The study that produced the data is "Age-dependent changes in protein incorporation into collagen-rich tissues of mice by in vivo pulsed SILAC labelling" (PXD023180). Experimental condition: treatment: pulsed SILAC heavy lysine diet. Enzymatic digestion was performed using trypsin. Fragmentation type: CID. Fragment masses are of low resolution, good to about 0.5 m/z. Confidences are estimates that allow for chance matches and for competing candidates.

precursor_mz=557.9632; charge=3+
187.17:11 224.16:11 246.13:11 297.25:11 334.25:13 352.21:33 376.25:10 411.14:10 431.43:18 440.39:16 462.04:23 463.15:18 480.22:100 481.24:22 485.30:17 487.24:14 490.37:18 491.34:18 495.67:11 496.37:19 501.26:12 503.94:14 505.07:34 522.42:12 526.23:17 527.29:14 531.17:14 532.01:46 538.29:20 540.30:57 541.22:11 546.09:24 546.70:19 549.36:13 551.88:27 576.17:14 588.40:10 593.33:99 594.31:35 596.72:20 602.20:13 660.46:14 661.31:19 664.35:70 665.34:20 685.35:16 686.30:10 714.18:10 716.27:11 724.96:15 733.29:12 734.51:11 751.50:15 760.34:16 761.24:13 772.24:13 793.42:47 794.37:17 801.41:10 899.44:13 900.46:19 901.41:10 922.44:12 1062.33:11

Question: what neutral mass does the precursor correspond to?
Multiplying (m/z − 1.00728) by 3 gives a neutral mass of 1670.868 Da.

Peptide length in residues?
Its length is 14 residues.

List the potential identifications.
QK(+6)LQDMEEALQQAK(+6)
Estimated confidence: 0.99

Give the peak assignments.
- y2, 224.16
- y3, 352.21
- y4, 480.22
- y5, 593.33
- y5^2+, 297.25
- y6, 664.35
- y7, 793.42
- y8, 922.44
- y8^2+, 462.04
- b3, 376.25
- b7^2+, 440.39
- b8^2+, 505.07
- b9^2+, 540.30
- b10^2+, 596.72
- b11^2+, 661.31
- b12^2+, 724.96
- b13^2+, 760.34
- b2-NH3, 246.13
- b4-NH3, 487.24
- b6-NH3, 733.29
- b13-H2O^2+, 751.50
- y4 13C, 481.24
- y5 13C, 594.31
- y6 13C, 665.34
- y7 13C, 794.37

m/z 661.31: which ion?
Peak at m/z 661.31, assigned b11^2+: the first 11 residues (QKLQDMEEALQ), charge 2+.